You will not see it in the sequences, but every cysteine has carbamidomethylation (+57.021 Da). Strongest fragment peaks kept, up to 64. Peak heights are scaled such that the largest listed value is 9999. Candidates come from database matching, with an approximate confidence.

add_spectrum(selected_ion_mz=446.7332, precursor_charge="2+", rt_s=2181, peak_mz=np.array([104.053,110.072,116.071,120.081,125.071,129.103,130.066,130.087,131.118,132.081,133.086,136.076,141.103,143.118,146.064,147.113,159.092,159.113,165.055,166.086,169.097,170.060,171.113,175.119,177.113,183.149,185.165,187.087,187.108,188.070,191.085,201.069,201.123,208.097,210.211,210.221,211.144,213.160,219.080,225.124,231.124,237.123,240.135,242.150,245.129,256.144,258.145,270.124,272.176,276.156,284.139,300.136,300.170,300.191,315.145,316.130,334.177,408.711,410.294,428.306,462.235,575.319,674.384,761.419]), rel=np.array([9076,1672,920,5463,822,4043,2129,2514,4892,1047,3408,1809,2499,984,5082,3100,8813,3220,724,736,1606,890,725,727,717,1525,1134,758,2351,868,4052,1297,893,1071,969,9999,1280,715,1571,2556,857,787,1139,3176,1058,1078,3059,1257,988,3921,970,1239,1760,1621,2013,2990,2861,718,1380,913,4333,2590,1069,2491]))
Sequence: MSVLWEK [99%]
PTMs: none
Calculated mass: 891.4524 Da
Backbone bonds with an ion: 6 of 6
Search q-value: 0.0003
Observed mass: 891.452 Da
Order taken from the database: none
Identified fragments: imm. M 104.05, y1-H2O 129.10, y1-NH3 130.09, y1 147.11, imm. W 159.09, a2 191.09, b2-H2O 201.07, b2 219.08, y2-H2O 258.15, y2 276.16, b3-H2O 300.14, SVL internal 300.19, y3 462.24, y4 575.32, y5 674.38, y6 761.42

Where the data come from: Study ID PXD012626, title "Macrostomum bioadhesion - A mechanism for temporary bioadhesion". Material from Macrostomum lignano was analysed. Protease: trypsin. Run on Q Exactive, fragmented with HCD.